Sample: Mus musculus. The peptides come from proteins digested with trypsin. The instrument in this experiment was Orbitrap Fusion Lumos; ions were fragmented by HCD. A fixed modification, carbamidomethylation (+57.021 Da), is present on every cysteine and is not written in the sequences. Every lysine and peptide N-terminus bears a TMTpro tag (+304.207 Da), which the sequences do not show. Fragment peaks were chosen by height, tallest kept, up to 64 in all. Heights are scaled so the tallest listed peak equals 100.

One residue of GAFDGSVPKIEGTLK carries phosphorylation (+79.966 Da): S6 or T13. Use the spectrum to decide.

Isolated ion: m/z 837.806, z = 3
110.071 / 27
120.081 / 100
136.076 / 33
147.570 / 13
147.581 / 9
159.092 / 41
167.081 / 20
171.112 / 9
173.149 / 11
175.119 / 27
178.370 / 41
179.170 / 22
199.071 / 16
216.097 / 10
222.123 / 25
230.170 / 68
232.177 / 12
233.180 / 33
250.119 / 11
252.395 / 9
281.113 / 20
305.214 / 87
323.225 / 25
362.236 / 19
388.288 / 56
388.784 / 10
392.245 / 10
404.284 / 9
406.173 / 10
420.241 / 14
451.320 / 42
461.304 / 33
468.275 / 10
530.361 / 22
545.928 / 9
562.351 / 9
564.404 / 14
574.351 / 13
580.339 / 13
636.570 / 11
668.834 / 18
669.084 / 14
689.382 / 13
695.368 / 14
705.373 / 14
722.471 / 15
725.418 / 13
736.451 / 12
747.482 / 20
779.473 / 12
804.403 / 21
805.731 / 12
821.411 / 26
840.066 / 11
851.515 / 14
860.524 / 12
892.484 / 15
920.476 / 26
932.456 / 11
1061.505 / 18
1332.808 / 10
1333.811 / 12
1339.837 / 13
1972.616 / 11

The modified site is S6, giving GAFDGS[Phospho]VPKIEGTLK. Fits S6, not T13: y_4 at 722.471, y_8++ at 747.482 and y_5 at 851.515.

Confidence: confident, 99%
Ions assigned:
immonium F: 120.081
tag ion: 305.214
b_1: 362.236
y_1: 451.320
y_2: 564.404
b_3: 580.339
b_4: 695.368
y_4: 722.471
b_9-H3PO4++: 725.418
y_8++: 747.482
b_6-H3PO4: 821.411
y_5: 851.515
b_7-H3PO4: 920.476